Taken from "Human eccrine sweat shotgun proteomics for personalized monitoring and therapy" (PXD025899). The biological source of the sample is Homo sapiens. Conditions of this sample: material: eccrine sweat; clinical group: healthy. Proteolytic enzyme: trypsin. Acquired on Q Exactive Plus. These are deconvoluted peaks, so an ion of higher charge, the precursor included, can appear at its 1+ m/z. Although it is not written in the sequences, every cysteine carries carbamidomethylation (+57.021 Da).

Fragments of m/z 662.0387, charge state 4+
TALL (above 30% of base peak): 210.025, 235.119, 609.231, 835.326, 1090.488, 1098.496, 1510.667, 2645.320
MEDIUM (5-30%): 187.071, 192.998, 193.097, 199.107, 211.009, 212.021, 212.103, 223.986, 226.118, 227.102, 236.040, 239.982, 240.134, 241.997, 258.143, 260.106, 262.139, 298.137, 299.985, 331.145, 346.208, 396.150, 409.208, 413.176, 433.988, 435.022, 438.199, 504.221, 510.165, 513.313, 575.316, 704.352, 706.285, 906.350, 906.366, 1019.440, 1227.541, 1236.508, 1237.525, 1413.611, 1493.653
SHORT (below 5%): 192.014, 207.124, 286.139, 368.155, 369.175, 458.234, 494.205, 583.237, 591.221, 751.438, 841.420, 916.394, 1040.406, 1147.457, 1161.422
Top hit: VCAYDPEAASAPGSGNPCHEASAAQK (firm)
Mods: only the fixed ones | Share of listed intensity explained: 42% | Backbone bonds with an ion: 14 of 25 | Protein's organism: Homo sapiens | Cleavage: one end was not made by the enzyme | Residues the ladder does not order: V1-C2, A9-A11, G13-N16, P17-C18, A21-A23, A24-K26
Peak assignments: {"226.118": "int(APG)", "258.143": "y2-NH3", "260.106": "b2", "298.137": "int(PEA)", "331.145": "b3", "346.208": "y3", "369.175": "int(PEAA)", "413.176": "int(PGSGN)", "494.205": "b4", "504.221": "y15+++", "510.165": "int(CAYD)", "575.316": "y6", "591.221": "b5-H2O", "609.231": "b5", "704.352": "y7", "706.285": "b6", "835.326": "b7", "841.420": "y8", "906.366": "b8", "1098.496": "y10", "1413.611": "y14", "1493.653": "y15-NH3", "1510.667": "y15"}